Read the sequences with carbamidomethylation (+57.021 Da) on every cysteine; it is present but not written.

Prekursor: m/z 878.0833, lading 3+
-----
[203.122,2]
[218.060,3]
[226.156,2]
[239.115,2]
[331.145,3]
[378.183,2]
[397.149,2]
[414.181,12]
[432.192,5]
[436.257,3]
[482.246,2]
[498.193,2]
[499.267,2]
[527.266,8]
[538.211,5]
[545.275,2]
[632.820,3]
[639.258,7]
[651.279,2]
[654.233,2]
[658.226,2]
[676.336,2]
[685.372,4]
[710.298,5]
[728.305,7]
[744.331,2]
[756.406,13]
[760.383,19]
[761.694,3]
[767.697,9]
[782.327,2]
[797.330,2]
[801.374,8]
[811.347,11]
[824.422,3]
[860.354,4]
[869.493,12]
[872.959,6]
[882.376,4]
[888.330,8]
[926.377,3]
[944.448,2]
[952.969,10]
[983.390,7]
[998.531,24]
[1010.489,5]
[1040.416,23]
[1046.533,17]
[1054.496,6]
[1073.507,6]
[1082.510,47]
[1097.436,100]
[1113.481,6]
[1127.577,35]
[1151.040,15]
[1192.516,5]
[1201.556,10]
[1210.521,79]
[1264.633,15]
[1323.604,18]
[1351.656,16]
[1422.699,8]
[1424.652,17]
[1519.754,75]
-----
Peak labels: 203.122 a2, 226.156 int. PK, 239.115 int. TH, 397.149 int. HGSD, 632.820 y10²⁺, 676.336 y11²⁺, 685.372 y5, 710.298 b7-H2O, 728.305 b7, 744.331 b14-H2O²⁺, 756.406 y6, 760.383 y13²⁺, 767.697 y20³⁺, 801.374 y21³⁺, 824.422 y14²⁺, 869.493 y7, 872.959 y15²⁺, 882.376 b16²⁺, 888.330 b8, 944.448 y16-NH3²⁺, 952.969 y16²⁺, 998.531 y8, 1010.489 y17²⁺, 1073.507 y19-H2O²⁺, 1082.510 y19²⁺, 1113.481 b10, 1127.577 y9, 1151.040 y20²⁺, 1192.516 b11-H2O, 1201.556 y21²⁺, 1210.521 b11, 1264.633 y10, 1351.656 y11, 1422.699 y12, 1519.754 y13
Top hit: MVTHGSDCPKPASHEEIAFYTVR, 0.99
PTMs: only the fixed ones | Chemical formula: C114H174N32O36S2 | Precursor error: +2.7 ppm | Cleavages seen: 16 of 22 | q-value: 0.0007 | Order not fixed by the main ion series: M1-V2, G5-S6, F19-R23

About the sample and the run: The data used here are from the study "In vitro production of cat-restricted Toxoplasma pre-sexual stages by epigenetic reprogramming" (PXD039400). The study's record names Homo sapiens and Toxoplasma gondii RH. The study tests whether the transcription factors AP2XII-1 and AP2XI-2 repress merozoite genes in Toxoplasma tachyzoites. Human fibroblasts were infected with an RH strain in which both factors carry auxin-inducible degrons. The cells were treated with indole-3-acetic acid for 24, 32 or 48 h or mock-treated, and whole-proteome changes were measured in three biological replicates per condition. Sample details: strain: RH AP2XII-1 mAID / AP2XI-2 mAID; material: infected human foreskin fibroblast cells; genotype: AP2XII-1 and AP2XI-2 conditional double knockdown (auxin-inducible degron); treatment: indole-3-acetic acid (AP2 depletion); time: 48 h; medium: DMEM with 10% fetal bovine serum. The digest was prepared with trypsin. Instrument used: Q Exactive HF.